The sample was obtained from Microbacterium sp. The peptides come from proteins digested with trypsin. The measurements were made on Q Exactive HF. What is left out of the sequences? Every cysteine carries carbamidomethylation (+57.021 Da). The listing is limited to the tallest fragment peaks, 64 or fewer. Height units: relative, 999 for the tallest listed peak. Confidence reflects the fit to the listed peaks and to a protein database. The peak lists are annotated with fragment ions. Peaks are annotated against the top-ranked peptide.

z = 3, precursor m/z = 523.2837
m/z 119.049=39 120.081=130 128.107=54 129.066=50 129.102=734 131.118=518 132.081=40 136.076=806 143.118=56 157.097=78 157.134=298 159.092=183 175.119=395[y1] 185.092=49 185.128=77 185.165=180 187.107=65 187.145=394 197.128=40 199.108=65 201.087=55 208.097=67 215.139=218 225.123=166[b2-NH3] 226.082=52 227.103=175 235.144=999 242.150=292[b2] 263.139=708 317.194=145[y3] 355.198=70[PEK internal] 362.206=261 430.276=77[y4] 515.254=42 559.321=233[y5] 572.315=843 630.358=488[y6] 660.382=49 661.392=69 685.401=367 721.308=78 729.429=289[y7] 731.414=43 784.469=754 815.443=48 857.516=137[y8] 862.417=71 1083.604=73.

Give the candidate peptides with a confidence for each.
1. LQQDPEKVAELAAR: 0.90
Likely interfering peptide: YVVLPQATR (2+), giving b2 at 263.139 | b3 at 362.206 | y5 at 572.315 | y6 at 685.401 | y7 at 784.469